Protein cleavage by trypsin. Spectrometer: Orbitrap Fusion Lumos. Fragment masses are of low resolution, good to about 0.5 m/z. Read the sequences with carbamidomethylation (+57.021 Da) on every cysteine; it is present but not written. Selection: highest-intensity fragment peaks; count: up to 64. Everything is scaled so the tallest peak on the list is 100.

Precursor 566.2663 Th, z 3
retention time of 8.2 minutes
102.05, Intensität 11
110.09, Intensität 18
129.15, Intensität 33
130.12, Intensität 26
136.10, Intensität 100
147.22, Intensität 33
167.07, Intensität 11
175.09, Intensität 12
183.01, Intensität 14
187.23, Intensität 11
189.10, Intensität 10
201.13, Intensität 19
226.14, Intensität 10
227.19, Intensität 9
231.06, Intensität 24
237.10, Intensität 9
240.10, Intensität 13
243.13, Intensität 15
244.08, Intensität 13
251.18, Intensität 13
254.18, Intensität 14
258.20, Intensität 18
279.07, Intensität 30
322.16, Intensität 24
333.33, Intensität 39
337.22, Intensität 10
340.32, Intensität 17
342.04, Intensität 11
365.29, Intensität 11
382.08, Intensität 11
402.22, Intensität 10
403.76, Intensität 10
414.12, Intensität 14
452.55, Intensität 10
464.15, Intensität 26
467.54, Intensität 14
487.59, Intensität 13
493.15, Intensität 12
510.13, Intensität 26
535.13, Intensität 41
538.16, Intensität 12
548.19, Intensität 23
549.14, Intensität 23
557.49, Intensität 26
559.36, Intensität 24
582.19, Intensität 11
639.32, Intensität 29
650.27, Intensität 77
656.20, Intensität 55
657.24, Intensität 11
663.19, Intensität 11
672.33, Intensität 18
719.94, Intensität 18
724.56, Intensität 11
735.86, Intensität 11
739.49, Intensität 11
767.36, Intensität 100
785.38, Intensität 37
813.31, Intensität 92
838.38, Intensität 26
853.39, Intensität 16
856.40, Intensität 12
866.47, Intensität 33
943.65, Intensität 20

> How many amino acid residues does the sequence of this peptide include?
14 amino acid residues.

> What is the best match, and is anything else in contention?
EELREQVYDAMGEK
ID confidence: near certain, 99%
Competing matches: none

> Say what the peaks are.
147.22 is y1, 333.33 is y3, 464.15 is y4, 535.13 is y5, 650.27 is y6, 813.31 is y7, 663.19 is y11^2+, 719.94 is y12^2+, 785.38 is b6, 129.15 is y1-H2O, 258.20 is y2-H2O, 639.32 is b5-H2O, 102.05 is a1, 231.06 is a2, 136.10 is imm(Y)

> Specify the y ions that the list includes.
y1, y3, y4, y5, y6, y7, y11 and y12.

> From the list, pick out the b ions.
b6.